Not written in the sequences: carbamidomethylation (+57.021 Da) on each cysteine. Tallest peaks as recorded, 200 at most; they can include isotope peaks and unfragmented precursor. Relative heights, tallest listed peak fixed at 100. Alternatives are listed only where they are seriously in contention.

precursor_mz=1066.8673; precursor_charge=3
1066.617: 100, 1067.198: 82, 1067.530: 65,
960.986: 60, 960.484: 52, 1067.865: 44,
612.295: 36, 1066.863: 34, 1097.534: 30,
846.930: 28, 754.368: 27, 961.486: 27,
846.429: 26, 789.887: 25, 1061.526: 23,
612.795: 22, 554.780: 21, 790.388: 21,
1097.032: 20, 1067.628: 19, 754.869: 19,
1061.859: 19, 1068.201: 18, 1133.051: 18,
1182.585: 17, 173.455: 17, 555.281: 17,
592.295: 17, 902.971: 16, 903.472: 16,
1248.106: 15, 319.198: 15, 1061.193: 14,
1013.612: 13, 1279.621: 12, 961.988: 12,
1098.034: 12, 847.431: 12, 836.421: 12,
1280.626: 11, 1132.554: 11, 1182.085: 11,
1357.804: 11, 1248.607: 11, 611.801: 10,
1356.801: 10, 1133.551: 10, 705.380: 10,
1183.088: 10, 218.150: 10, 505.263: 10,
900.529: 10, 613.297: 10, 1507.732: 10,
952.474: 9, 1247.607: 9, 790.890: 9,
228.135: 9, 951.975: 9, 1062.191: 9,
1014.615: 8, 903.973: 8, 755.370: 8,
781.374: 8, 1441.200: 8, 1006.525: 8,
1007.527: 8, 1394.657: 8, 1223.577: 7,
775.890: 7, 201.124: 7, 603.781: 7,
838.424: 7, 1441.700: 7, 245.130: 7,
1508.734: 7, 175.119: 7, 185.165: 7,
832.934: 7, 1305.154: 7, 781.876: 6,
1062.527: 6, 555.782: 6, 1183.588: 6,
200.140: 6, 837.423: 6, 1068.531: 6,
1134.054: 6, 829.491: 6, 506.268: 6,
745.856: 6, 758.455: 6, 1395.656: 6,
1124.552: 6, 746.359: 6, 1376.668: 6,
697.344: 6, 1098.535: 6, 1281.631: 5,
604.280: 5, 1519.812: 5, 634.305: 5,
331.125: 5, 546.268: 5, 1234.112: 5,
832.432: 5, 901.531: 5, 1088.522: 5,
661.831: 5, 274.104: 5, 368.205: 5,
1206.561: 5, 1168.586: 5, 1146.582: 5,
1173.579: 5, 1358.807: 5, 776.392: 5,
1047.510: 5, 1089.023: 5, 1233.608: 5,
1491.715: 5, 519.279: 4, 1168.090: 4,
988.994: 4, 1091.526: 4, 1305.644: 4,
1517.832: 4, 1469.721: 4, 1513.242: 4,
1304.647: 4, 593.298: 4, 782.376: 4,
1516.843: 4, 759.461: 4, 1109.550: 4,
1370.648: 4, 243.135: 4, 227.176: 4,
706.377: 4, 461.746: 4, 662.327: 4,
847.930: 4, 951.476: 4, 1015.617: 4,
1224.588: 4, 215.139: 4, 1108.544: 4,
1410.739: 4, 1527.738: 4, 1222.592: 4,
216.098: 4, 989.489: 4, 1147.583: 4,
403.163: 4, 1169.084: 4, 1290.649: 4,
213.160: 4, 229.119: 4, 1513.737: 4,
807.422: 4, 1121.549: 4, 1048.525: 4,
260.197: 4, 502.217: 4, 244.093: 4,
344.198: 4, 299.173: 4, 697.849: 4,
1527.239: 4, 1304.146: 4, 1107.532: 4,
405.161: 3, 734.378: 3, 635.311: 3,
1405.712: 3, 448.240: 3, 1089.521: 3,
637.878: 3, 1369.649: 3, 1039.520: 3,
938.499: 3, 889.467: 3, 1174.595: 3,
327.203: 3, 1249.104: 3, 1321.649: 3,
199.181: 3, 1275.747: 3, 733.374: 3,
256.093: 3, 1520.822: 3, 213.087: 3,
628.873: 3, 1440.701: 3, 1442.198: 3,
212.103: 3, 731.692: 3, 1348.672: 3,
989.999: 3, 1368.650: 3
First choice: NPRPTRAEAN[+0.9840]DVANAILDGTDAVMLSGETAK - 0.50 / NPRPTRAEAN[+0.9840]DVANAIIDGTDAVMLSGETAK - 0.50
Leucine and isoleucine cannot be told apart here.
Precursor neutral mass: 3197.580 Da
Assignments (first sequence): 218.150 (y_2+), 319.198 (y_3+), 448.240 (y_4+), 505.263 (y_5+), 592.295 (y_6+), 705.380 (y_7+), 836.421 (y_8+), 1006.525 (y_10+), 1121.549 (y_11+), 1222.592 (y_12+), 611.801 (y_12++), 1279.621 (y_13+), 1394.657 (y_14+), 212.103 (b_2+), 368.205 (b_3+), 461.746 (b_8++), 1108.544 (b_10+), 554.780 (b_10++), 1223.577 (b_11+), 612.295 (b_11++), 661.831 (b_12++), 697.344 (b_13++), 1507.732 (b_14+), 754.368 (b_14++), 789.887 (b_15++), 846.429 (b_16++), 902.971 (b_17++), 960.484 (b_18++), 988.994 (b_19++), 1039.520 (b_20++), 1097.032 (b_21++), 1132.554 (b_22++), 1182.085 (b_23++), 1247.607 (b_24++), 1304.146 (b_25++), 1440.701 (b_28++), 200.140 (y_2-H2O+), 201.124 (y_2-NH3+), 1091.526 (b_10-NH3+), 546.268 (b_10-NH3++), 1206.561 (b_11-NH3+), 603.781 (b_11-NH3++), 1376.668 (b_13-NH3+), 745.856 (b_14-NH3++), 781.374 (b_15-NH3++), 951.476 (b_18-H2O++), 951.975 (b_18-NH3++), 1088.522 (b_21-NH3++), 1173.579 (b_23-NH3++), 1061.193 (precursor-NH3+++), 1066.863 (precursor+++), 199.181 (IL-CO internal), 227.176 (IL internal), 229.119 (LD internal), 256.093 (DGT-H2O internal), 274.104 (DGT internal), 299.173 (NAI internal), 506.268 (y_5+ isotope), 555.281 (b_10++ isotope), 555.782 (b_10++ 2nd isotope), 593.298 (y_6+ isotope), 604.280 (b_11-NH3++ isotope), 612.795 (b_11++ isotope), 613.297 (b_11++ 2nd isotope), 662.327 (b_12++ isotope), 697.849 (b_13++ isotope), 746.359 (b_14-NH3++ isotope), 754.869 (b_14++ isotope), 755.370 (b_14++ 2nd isotope), 781.876 (b_15-NH3++ isotope), 782.376 (b_15-NH3++ 2nd isotope), 790.388 (b_15++ isotope), 790.890 (b_15++ 2nd isotope), 837.423 (y_8+ isotope), 846.930 (b_16++ isotope), 847.431 (b_16++ 2nd isotope), 847.930 (b_16++ 3rd isotope), 903.472 (b_17++ isotope), 903.973 (b_17++ 2nd isotope), 952.474 (b_18-NH3++ isotope), 960.986 (b_18++ isotope), 961.486 (b_18++ 2nd isotope), 961.988 (b_18++ 3rd isotope), 989.489 (b_19++ isotope), 989.999 (b_19++ 2nd isotope), 1007.527 (y_10+ isotope), 1061.526 (precursor-NH3+++ isotope), 1061.859 (precursor-NH3+++ 2nd isotope), 1062.191 (precursor-NH3+++ 3rd isotope), 1067.198 (precursor+++ isotope), 1067.530 (precursor+++ 2nd isotope), 1067.865 (precursor+++ 3rd isotope), 1089.023 (b_21-NH3++ isotope), 1089.521 (b_21-NH3++ 2nd isotope), 1097.534 (b_21++ isotope), 1098.034 (b_21++ 2nd isotope), 1098.535 (b_21++ 3rd isotope), 1109.550 (b_10+ isotope), 1133.051 (b_22++ isotope), 1133.551 (b_22++ 2nd isotope), 1134.054 (b_22++ 3rd isotope), 1182.585 (b_23++ isotope), 1183.088 (b_23++ 2nd isotope), 1183.588 (b_23++ 3rd isotope), 1224.588 (b_11+ isotope), 1248.106 (b_24++ isotope), 1248.607 (b_24++ 2nd isotope), 1249.104 (b_24++ 3rd isotope), 1280.626 (y_13+ isotope), 1281.631 (y_13+ 2nd isotope), 1304.647 (b_25++ isotope), 1305.154 (b_25++ 2nd isotope), 1395.656 (y_14+ isotope), 1441.200 (b_28++ isotope), 1441.700 (b_28++ 2nd isotope), 1442.198 (b_28++ 3rd isotope), 1508.734 (b_14+ isotope)

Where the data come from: Taxonomy: Fusobacterium nucleatum subsp. nucleatum ATCC 23726. Sample conditions: strain: ATCC 23726; material: cells; genome: NZ_CP028109.1. The proteins had been digested by trypsin. The measurements used Orbitrap Fusion as the mass spectrometer and HCD for fragmentation.